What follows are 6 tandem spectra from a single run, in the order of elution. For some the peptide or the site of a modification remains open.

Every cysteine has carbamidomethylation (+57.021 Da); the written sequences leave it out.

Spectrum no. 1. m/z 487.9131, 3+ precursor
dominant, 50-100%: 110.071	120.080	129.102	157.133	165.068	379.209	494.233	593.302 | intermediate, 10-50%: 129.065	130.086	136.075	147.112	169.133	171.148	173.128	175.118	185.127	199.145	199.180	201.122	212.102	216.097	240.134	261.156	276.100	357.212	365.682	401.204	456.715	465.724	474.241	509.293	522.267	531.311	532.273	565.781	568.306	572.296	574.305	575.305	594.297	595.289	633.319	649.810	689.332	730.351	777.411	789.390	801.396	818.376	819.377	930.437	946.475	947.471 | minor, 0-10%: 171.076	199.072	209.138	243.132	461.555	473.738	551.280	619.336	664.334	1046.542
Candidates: {"KDLPNFNTGDNVK": "90%"}
Elemental formula: C63H100N18O22
Monoisotopic mass: 1460.7260 Da
Mass error: -5.8 ppm
Bond coverage: 5 of 12
Measured neutral mass: 1460.717 Da
Peaks accounted for: {"120.080": "F immonium", "129.102": "y(1)-H2O", "357.212": "b(3)", "568.306": "b(5)", "147.112": "y(1)", "633.319": "y(6)", "532.273": "y(5)", "649.810": "b(12)-NH3++", "130.086": "y(1)-NH3", "551.280": "b(5)-NH3"}

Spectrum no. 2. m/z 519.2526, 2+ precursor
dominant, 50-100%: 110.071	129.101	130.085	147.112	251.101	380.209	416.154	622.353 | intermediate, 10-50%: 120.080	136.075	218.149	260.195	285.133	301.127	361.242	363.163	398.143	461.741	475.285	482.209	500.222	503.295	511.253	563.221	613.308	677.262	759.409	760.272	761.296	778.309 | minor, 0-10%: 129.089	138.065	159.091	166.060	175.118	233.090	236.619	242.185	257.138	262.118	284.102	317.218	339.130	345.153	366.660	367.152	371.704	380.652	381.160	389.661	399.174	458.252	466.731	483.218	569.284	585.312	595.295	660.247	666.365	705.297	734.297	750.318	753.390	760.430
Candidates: {"DYHFNTLK": "99%"}
Elemental formula: C48H68N12O14
Monoisotopic mass: 1036.4978 Da
Mass error: -6.9 ppm
Bond coverage: 7 of 7
Measured neutral mass: 1036.491 Da
Peaks accounted for: {"110.071": "H immonium", "147.112": "y(1)", "380.209": "y(6)++", "129.101": "y(1)-H2O", "251.101": "a(2)", "130.085": "y(1)-NH3", "622.353": "y(5)", "416.154": "b(3)", "759.409": "y(6)", "136.075": "Y immonium", "778.309": "b(6)", "677.262": "b(5)", "398.143": "b(3)-H2O", "260.195": "y(2)", "475.285": "y(4)", "563.221": "b(4)", "500.222": "internal HFNT", "301.127": "internal YH", "285.133": "internal HF", "120.080": "F immonium", "363.163": "internal FNT", "361.242": "y(3)", "461.741": "y(7)++", "345.153": "internal FNT-H2O", "262.118": "internal FN", "257.138": "internal HF-CO", "399.174": "internal HFN", "750.318": "a(6)", "389.661": "b(6)++", "380.652": "b(6)-H2O++", "242.185": "y(2)-H2O"}

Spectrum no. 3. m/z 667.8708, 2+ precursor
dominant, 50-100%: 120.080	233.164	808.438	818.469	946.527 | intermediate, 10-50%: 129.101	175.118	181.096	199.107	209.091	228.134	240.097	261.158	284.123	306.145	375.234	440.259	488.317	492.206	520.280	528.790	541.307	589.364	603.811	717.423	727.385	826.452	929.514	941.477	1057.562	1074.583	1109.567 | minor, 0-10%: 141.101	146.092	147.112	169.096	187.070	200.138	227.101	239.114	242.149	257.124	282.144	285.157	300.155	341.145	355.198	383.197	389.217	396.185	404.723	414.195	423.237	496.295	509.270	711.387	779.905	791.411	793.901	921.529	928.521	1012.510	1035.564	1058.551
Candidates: {"FLQQTQTISIR": "99%"}
Elemental formula: C59H99N17O18
Monoisotopic mass: 1333.7354 Da
Mass error: -6.3 ppm
Bond coverage: 8 of 10
Measured neutral mass: 1333.727 Da
Peaks accounted for: {"946.527": "y(8)", "818.469": "y(7)", "233.164": "a(2)", "120.080": "F immonium", "1074.583": "y(9)", "175.118": "y(1)", "528.790": "y(9)-H2O++", "589.364": "y(5)", "717.423": "y(6)", "375.234": "y(3)", "261.158": "b(2)", "1057.562": "y(9)-NH3", "488.317": "y(4)", "389.217": "b(3)", "257.124": "internal QQ", "242.149": "internal LQ", "928.521": "y(8)-H2O"}
Probable co-eluting peptide: EPPADVWTPPAR, charge 2, m/z 668.34; its peaks: b(2) 227.101, y(4) 440.259, y(5) 541.307, y(6) 727.385, y(7) 826.452, y(8) 941.477, y(9) 1012.510, y(10) 1109.567

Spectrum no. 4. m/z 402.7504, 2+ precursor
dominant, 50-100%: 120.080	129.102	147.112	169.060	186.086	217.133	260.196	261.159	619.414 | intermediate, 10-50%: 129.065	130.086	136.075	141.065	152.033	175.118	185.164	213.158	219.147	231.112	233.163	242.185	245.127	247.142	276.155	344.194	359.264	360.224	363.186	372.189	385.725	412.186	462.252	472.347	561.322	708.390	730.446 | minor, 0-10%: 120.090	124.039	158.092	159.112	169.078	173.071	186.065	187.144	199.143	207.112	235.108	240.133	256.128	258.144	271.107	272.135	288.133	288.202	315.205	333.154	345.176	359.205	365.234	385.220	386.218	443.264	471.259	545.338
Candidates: {"QGFIVIK": "60%", "GQFIVIK": "35%"}
Measured neutral mass: 803.486 Da
Peaks accounted for, assuming the first: {"147.112": "y(1)", "261.159": "internal FI", "260.196": "y(2)", "169.060": "b(2)-NH3", "186.086": "b(2)", "619.414": "y(5)", "129.102": "y(1)-H2O", "120.080": "F immonium", "359.264": "y(3)", "130.086": "y(1)-NH3", "360.224": "internal FIV", "233.163": "internal FI-CO", "472.347": "y(4)", "213.158": "internal IV", "185.164": "internal IV-CO", "242.185": "y(2)-H2O", "158.092": "a(2)", "333.154": "b(3)"}

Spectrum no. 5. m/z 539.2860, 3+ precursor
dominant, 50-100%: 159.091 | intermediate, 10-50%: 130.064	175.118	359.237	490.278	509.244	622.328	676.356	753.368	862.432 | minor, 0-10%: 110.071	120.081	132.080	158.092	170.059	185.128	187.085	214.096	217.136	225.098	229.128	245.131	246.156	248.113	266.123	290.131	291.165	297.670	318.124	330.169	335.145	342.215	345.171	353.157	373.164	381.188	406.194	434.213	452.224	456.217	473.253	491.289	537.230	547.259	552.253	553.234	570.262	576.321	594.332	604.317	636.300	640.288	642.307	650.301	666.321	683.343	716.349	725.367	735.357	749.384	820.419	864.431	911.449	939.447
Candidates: {"QVNNNLLALVMDSGK": "90%"}
Elemental formula: C68H118N20O23S
Monoisotopic mass: 1614.8399 Da
Mass error: -2.3 ppm
Bond coverage: 9 of 14
Measured neutral mass: 1614.836 Da
Peaks accounted for: {"537.230": "y(5)", "636.300": "y(6)", "820.419": "y(8)", "291.165": "y(3)", "570.262": "b(5)", "666.321": "b(6)-NH3", "406.194": "y(4)", "749.384": "y(7)", "553.234": "b(5)-NH3", "456.217": "b(4)", "552.253": "b(5)-H2O", "683.343": "b(6)"}

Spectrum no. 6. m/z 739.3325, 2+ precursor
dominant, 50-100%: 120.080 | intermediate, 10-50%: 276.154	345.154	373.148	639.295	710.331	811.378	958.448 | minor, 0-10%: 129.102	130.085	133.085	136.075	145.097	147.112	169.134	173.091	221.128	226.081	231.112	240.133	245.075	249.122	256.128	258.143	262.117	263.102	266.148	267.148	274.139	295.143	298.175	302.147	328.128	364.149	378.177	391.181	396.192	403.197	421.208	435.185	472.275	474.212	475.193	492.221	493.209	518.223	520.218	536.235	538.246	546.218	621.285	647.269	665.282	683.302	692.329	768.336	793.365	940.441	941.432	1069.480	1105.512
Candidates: {"(-17.03)-QNFFFTATFDEK": "99%"}
Elemental formula: C71H92N14O21
Monoisotopic mass: 1476.6561 Da
Mass error: -3.9 ppm
Bond coverage: 10 of 11
Measured neutral mass: 1476.650 Da
Peaks accounted for: {"120.080": "F immonium", "373.148": "b(3)", "811.378": "y(7)", "345.154": "a(3)", "958.448": "y(8)", "710.331": "y(6)", "639.295": "y(5)", "276.154": "y(2)", "391.181": "y(3)", "267.148": "internal FF-CO", "538.246": "y(4)", "520.218": "b(4)", "258.143": "y(2)-H2O", "492.221": "a(4)", "129.102": "y(1)-H2O", "147.112": "y(1)", "249.122": "internal FT", "226.081": "b(2)", "793.365": "y(7)-H2O", "364.149": "internal TFD", "940.441": "y(8)-H2O", "1105.512": "y(9)", "435.185": "internal ATFD", "256.128": "internal TAT-H2O", "378.177": "internal FFT-H2O", "221.128": "internal FT-CO", "130.085": "y(1)-NH3", "173.091": "internal TA", "262.117": "internal NF", "295.143": "internal FF", "621.285": "y(5)-H2O", "231.112": "internal FT-H2O", "396.192": "internal FFT", "421.208": "internal FTAT", "274.139": "internal TAT", "263.102": "internal FD", "245.075": "internal DE", "145.097": "internal TA-CO", "1069.480": "b(9)-H2O", "768.336": "b(6)"}

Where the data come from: The proteins underwent trypsin digestion. Instrument and fragmentation method: Orbitrap Exploris 480, HCD.